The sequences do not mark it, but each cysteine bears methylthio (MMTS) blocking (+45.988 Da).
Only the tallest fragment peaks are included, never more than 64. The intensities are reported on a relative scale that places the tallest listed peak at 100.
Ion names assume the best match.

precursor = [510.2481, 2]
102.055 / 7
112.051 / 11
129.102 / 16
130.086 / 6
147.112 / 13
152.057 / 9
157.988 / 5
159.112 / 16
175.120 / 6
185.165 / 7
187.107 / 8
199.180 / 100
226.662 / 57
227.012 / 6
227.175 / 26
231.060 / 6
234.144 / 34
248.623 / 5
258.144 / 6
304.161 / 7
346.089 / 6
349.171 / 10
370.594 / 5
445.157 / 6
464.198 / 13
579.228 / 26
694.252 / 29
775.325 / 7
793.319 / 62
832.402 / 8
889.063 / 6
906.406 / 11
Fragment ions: 129.102 y1-H2O; 130.086 y1-NH3; 147.112 y1; 199.180 a2; 227.175 b2; 231.060 DD internal; 234.144 y2; 346.089 DDD internal; 349.171 y3; 445.157 VDDD internal; 464.198 y4; 579.228 y5; 694.252 y6; 793.319 y7; 906.406 y8
Peptide call: IIVDDDDSK (very strong, 99%)
Mods: none; Chemical formula: C42H70N10O19; Calculated monoisotopic mass: 1018.4819 Da; Share of listed intensity explained: 67%; Backbone bonds with an ion: 8 of 8; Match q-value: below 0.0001; Protein match: Maspardin (SPG21, Q9NZD8); Location: 22-30; Organism: Homo sapiens; Neutral mass: 1018.482 Da

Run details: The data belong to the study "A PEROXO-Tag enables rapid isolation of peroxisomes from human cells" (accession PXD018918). The origin of the sample is Homo sapiens. The sample: strain: HEK293T; material: whole-cell lysate; extract: none (whole-cell digest); pool: Control-PEROXO and HA-PEROXO cells combined, high pH fractionated. Digestion protease: trypsin. The instrument in this experiment was Q Exactive HF-X.